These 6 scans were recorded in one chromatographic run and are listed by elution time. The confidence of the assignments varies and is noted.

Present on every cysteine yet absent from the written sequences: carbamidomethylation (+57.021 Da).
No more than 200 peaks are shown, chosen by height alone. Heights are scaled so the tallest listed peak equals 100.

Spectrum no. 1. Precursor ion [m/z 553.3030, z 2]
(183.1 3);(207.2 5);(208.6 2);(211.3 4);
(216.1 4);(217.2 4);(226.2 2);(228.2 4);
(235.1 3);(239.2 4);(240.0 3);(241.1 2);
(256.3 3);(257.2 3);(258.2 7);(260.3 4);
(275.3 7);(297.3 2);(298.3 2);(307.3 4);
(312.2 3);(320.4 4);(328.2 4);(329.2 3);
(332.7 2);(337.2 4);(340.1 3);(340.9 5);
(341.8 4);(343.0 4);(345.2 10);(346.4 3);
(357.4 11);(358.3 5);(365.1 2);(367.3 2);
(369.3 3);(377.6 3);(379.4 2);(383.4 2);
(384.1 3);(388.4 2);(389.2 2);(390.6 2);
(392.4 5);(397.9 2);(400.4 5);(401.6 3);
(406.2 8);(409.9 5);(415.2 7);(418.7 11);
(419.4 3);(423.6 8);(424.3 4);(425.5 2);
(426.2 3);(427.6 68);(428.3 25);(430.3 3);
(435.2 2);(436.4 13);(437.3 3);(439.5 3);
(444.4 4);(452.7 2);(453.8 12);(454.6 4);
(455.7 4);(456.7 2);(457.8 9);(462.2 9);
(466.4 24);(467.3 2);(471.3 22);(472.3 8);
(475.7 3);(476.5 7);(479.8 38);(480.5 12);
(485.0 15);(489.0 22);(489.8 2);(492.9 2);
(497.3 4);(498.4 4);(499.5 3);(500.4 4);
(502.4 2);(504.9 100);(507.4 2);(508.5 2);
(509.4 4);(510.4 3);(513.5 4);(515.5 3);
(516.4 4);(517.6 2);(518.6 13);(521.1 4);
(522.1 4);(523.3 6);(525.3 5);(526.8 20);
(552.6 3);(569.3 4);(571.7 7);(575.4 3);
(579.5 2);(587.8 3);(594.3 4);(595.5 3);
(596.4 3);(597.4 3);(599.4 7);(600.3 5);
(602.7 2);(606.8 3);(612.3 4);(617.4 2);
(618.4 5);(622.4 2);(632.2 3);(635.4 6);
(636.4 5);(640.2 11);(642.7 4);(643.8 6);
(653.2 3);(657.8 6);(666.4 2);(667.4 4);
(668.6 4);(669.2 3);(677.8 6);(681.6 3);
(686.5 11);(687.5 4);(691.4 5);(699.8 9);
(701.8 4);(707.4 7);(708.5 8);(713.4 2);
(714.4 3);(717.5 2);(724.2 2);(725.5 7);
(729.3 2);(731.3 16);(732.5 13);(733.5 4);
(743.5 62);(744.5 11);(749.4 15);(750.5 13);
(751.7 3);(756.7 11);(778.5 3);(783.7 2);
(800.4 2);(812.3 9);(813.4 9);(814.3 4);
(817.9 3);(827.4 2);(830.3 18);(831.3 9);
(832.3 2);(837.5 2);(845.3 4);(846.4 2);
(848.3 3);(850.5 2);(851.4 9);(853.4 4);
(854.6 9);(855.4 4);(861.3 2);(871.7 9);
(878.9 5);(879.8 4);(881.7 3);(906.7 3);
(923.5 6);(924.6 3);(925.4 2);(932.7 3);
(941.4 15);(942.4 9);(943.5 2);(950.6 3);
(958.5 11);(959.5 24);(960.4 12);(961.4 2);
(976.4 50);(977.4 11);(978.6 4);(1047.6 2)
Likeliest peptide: FSQGSKNPIK (fairly high, 90%)
Explained intensity: 22%; Precursor neutral mass: 1104.591 Da; Residues whose order the peaks leave open: none
Annotated peaks: 235.1 b2 | 260.3 y2 | 345.2 b3-H2O | 357.4 y3 | 436.4 y8²⁺ | 471.3 y4 | 472.3 y4+i | 479.8 y9²⁺ | 599.4 y5 | 635.4 b6 | 686.5 y6 | 687.5 y6+i | 731.3 b7-H2O | 743.5 y7 | 744.5 y7+i | 749.4 b7 | 854.6 y8-NH3 | 871.7 y8 | 958.5 y9 | 959.5 b9 | 960.4 b9+i

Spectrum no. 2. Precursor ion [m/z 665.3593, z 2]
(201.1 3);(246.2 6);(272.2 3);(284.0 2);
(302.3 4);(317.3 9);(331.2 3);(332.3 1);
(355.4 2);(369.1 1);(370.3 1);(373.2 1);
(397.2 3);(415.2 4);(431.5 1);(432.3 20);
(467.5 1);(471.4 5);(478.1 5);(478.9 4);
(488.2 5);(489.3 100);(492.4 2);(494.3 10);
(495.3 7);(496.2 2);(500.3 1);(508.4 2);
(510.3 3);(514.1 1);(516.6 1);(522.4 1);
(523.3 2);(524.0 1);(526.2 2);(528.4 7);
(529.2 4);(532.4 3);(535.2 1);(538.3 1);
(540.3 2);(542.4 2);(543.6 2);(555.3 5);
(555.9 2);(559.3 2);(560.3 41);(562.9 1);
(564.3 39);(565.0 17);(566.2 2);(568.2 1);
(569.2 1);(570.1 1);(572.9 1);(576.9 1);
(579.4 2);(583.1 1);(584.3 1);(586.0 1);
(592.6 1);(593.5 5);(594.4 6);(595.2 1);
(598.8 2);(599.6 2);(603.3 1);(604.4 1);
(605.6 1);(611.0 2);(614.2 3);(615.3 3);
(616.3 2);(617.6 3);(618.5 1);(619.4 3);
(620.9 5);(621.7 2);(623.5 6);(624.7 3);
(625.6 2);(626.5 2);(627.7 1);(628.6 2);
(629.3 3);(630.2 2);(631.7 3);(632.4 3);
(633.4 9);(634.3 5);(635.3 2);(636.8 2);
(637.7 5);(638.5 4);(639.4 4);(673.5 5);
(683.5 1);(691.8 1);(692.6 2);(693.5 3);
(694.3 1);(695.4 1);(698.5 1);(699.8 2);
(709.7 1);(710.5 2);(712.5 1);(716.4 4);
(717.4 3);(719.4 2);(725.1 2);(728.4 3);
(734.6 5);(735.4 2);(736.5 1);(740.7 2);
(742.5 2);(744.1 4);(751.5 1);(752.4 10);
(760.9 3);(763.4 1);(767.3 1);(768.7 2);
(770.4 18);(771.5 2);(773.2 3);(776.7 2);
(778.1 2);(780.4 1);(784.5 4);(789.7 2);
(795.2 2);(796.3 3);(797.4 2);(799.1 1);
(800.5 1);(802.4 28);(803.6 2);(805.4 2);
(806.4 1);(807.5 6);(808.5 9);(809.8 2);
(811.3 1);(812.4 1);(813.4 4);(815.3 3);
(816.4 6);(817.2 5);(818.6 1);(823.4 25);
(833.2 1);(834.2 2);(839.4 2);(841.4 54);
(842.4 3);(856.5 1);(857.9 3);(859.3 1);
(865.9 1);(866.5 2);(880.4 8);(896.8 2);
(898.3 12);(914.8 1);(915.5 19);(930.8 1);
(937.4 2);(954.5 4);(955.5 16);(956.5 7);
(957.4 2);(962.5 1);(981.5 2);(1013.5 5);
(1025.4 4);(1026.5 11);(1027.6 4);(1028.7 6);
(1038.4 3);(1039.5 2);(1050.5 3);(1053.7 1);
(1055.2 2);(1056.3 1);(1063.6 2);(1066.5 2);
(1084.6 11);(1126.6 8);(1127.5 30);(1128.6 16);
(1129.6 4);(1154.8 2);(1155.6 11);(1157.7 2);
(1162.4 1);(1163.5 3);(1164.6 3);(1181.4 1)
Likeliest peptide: unknown
Precursor neutral mass: 1328.704 Da

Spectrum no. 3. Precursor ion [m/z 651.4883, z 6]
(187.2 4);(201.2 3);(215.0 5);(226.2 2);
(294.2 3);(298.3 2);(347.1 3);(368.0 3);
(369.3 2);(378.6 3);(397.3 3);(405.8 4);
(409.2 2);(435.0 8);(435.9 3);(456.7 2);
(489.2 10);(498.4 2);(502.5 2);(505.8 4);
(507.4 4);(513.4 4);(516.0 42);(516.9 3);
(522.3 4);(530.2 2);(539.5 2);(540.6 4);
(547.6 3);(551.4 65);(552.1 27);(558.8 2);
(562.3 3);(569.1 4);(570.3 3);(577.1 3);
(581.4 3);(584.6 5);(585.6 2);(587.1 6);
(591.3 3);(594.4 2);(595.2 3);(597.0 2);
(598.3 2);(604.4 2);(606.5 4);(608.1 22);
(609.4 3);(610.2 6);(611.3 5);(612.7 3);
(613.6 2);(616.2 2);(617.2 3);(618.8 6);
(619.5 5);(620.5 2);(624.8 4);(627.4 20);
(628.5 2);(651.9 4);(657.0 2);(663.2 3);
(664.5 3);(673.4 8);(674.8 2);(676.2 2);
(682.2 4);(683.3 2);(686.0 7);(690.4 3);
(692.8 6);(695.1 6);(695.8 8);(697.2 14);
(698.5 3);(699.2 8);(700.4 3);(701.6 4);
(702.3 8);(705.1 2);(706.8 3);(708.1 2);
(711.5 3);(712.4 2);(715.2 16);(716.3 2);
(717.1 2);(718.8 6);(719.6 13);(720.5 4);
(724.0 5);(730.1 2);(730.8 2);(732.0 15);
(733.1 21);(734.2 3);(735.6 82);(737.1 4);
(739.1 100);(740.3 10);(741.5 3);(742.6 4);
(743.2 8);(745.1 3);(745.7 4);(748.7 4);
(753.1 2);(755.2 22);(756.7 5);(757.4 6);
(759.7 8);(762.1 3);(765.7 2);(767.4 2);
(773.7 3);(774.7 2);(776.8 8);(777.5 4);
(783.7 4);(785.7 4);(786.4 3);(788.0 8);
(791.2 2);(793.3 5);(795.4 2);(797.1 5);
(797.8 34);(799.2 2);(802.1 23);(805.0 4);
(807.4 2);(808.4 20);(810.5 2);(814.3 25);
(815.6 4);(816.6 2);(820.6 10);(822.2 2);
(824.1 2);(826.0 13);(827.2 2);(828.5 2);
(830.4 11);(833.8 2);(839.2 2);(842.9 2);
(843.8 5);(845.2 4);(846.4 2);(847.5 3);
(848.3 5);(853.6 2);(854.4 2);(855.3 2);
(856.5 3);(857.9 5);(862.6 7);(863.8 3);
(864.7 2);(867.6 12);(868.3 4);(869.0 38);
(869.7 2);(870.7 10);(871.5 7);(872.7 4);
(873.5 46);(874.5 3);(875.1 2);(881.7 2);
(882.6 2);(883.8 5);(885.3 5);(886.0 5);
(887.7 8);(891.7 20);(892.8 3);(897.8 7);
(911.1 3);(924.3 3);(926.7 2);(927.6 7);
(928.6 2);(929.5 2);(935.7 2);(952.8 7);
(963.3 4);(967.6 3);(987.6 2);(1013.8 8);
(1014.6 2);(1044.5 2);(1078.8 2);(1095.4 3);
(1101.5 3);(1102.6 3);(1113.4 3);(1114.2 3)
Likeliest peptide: DVTVTAIGIGDM[Oxidation]FHEKHESENLYSIACDKPQQVR (fairly high, 90%)
Explained intensity: 18%; Precursor neutral mass: 3902.886 Da; Residues whose order the peaks leave open: D1-G10, D11-E15, K16-N21, Y23-S24, C27-K29, P30-R34
Annotated peaks: 516.0 y8²⁺ | 551.4 y9²⁺ | 608.1 y10²⁺ | 627.4 y5 | 628.5 y5+i | 733.1 y12²⁺ | 776.8 b21³⁺ | 802.1 b15²⁺ | 814.3 b22³⁺ | 870.7 y7 or b9 | 927.6 b10 | 928.6 b10+i

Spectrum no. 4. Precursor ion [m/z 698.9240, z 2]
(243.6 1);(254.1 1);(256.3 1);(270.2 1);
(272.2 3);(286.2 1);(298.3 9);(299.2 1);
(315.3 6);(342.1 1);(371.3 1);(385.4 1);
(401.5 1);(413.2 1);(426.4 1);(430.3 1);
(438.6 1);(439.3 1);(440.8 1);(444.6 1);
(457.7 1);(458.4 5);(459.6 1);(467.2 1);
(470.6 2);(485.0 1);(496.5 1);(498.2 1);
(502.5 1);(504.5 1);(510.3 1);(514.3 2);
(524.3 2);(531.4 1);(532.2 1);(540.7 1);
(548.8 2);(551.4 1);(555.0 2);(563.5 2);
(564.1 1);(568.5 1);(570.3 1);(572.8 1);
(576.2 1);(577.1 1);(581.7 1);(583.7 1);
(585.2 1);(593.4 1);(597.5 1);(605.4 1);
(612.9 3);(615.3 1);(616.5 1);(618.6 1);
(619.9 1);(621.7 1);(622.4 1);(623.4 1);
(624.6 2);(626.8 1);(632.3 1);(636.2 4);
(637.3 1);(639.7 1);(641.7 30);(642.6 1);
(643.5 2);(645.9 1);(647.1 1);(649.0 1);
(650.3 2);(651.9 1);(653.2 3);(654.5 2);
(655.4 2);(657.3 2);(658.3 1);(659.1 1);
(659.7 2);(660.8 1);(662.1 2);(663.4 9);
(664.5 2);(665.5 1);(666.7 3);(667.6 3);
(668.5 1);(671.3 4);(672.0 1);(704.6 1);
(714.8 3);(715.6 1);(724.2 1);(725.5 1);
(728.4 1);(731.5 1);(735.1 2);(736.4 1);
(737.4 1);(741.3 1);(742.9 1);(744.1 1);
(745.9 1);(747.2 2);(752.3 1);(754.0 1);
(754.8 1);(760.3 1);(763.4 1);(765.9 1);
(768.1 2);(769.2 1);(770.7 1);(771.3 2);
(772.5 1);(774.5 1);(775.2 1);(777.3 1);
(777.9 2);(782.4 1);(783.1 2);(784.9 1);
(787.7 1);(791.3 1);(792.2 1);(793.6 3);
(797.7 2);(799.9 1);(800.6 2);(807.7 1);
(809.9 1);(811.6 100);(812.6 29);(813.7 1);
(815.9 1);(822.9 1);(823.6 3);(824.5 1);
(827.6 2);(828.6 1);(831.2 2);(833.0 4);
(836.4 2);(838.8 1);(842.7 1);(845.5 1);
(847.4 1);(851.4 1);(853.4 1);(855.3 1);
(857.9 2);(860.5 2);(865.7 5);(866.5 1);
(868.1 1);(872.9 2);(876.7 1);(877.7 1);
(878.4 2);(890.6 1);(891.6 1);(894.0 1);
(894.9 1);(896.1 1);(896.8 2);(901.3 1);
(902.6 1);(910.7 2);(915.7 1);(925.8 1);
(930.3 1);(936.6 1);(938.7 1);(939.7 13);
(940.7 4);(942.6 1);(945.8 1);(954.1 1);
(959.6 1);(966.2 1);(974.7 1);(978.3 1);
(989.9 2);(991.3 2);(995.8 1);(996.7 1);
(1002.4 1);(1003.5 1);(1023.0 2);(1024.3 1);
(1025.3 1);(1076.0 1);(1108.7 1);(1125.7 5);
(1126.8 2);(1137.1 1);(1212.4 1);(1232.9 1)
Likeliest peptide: unassigned
Precursor neutral mass: 1395.833 Da

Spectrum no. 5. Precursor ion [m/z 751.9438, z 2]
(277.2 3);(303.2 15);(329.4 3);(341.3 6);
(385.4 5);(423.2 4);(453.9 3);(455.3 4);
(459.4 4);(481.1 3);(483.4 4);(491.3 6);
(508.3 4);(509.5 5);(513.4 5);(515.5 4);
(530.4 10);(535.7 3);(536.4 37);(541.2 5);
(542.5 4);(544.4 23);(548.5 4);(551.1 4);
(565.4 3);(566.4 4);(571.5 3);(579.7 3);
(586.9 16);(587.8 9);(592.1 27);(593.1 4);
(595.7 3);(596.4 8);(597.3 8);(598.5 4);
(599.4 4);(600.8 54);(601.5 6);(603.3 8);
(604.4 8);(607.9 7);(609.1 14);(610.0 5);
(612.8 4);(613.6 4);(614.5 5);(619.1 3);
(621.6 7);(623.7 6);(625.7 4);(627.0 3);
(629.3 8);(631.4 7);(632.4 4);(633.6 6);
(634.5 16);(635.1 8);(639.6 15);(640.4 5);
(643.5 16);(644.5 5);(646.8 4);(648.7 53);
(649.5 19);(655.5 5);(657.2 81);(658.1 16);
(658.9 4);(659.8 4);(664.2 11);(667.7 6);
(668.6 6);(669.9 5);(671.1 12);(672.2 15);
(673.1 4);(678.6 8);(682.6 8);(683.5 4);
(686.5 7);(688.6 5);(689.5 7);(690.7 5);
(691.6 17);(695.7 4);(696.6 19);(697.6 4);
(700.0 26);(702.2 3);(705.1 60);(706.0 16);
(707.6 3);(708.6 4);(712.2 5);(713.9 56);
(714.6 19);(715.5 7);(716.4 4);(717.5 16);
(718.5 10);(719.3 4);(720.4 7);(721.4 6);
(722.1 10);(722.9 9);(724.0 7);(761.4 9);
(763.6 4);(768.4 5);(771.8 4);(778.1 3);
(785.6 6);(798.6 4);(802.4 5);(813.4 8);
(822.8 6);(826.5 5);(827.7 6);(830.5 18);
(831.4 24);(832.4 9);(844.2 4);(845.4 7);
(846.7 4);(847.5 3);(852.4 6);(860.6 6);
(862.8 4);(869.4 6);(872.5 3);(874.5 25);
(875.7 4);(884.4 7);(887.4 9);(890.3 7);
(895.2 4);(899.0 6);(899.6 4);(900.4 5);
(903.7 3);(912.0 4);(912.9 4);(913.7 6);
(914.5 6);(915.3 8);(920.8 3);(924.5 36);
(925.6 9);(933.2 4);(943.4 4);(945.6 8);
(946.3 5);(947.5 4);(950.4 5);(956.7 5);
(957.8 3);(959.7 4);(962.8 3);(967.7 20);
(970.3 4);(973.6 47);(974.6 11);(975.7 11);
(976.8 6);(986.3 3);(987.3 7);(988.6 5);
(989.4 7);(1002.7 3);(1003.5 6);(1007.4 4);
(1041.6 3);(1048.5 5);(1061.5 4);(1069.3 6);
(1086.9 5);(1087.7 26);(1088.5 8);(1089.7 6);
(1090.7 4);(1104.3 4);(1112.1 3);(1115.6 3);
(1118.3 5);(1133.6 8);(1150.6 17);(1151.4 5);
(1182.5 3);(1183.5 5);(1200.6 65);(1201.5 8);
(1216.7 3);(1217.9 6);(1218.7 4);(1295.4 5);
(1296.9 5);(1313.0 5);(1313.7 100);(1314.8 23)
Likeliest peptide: no reliable match
Precursor neutral mass: 1501.873 Da

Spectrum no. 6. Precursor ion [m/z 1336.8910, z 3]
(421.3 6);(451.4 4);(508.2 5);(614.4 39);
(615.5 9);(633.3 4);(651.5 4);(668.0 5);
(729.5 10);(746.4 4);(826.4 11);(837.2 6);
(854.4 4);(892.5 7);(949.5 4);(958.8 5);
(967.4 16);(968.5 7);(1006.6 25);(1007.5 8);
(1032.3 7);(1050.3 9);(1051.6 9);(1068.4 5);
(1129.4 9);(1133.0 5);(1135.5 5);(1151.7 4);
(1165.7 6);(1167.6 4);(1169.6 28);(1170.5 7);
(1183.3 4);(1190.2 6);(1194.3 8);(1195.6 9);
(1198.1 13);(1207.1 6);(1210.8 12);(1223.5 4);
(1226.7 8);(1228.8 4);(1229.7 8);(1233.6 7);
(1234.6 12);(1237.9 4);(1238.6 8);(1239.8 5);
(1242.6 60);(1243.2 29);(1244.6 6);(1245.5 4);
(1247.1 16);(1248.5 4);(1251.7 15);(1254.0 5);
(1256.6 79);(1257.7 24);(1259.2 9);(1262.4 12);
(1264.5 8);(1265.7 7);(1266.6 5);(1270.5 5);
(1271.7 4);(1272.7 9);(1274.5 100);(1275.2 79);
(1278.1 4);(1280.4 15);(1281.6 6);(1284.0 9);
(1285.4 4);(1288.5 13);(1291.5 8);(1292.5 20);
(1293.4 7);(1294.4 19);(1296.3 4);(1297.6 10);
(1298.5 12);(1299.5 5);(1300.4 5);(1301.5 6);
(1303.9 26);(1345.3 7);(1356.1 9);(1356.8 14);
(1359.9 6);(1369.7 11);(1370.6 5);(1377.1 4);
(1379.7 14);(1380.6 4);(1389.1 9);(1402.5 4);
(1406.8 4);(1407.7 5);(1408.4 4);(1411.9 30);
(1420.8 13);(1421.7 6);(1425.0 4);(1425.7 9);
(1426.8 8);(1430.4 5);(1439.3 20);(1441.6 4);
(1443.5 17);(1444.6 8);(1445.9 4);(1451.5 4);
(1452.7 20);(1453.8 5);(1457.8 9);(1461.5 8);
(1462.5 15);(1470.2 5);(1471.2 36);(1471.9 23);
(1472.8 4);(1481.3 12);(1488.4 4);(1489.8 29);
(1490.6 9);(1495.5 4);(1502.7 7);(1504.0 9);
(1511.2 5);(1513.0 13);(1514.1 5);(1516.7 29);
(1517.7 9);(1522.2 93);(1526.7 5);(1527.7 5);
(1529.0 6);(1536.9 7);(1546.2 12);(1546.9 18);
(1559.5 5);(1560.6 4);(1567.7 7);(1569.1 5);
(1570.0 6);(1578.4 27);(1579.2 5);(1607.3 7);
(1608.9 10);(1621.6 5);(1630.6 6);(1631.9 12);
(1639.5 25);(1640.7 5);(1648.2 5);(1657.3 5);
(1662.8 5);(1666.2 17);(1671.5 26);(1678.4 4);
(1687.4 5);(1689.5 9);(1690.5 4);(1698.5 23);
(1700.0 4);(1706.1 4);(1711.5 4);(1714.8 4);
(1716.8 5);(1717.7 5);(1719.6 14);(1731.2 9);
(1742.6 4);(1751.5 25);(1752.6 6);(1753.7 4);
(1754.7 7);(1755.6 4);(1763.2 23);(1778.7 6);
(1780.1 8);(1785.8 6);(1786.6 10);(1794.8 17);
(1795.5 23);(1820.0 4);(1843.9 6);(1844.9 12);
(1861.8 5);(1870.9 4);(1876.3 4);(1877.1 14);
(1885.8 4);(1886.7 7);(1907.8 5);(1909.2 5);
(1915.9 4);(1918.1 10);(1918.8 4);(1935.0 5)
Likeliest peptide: CPYSCWLTTEYPGHYGEEM[Oxidation]DM[Oxidation]ISYNYDYYIR (fairly high, 95%)
Explained intensity: 33%; Precursor neutral mass: 4007.651 Da; Residues whose order the peaks leave open: C1-P2, T9-E10, P12-E17, M19-D20, Y29-I30
Annotated peaks: 421.3 b3 | 451.4 y3 | 508.2 b4 | 614.4 y4 | 615.5 y4+i | 729.5 y5 | 854.4 b6 | 892.5 y6 | 967.4 b7 | 968.5 b7+i | 1006.6 y7 | 1007.5 y7+i | 1051.6 b17²⁺ | 1169.6 y8 | 1170.5 y8+i | 1247.1 b20²⁺ | 1256.6 y9 | 1257.7 y9+i | 1274.5 y20²⁺ | 1298.5 b10 | 1299.5 b10+i | 1356.1 y21²⁺ | 1369.7 y10 | 1370.6 y10+i | 1377.1 b22²⁺ | 1411.9 b23-H2O²⁺ or y22-H2O²⁺ | 1420.8 y22²⁺ or b23²⁺ | 1471.2 y23²⁺ | 1516.7 y11 | 1517.7 y11+i | 1578.4 y25²⁺ | 1631.9 y12 or b26-H2O²⁺ | 1640.7 b26²⁺ | 1671.5 y26²⁺ | 1698.5 b27²⁺ | 1751.5 y27²⁺ | 1778.7 y13 | 1794.8 y28²⁺ | 1876.3 y29²⁺ | 1907.8 y14 | 1918.1 b30²⁺

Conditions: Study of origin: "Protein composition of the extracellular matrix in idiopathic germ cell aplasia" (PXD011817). The sample derives from Homo sapiens. The study asks which changes in the testicular extracellular matrix accompany idiopathic germ cell aplasia in infertile men. Decellularized ECM from testis tissue of 10 men with idiopathic non-obstructive azoospermia, split into positive sperm retrieval versus germ cell aplasia, was profiled by label-free proteomics in technical triplicate. OCT-embedded testis decellularized; ECM solubilized in urea/thiourea/CHAPS/Zwittergent, FASP tryptic digestion, C18 StageTip desalting; nanoLC (EasyLC) on LTQ-Orbitrap, label-free MaxQuant LFQ quantification. Sample conditions: material: testis decellularized extracellular matrix; clinical group: idiopathic non-obstructive azoospermia; extract: urea/thiourea/CHAPS/Zwittergent solubilized ECM proteins, tryptic FASP digest. Peptides were generated by digestion with trypsin. Instrument for these spectra: LTQ Orbitrap. Fragment masses are of low resolution, good to about 0.5 m/z.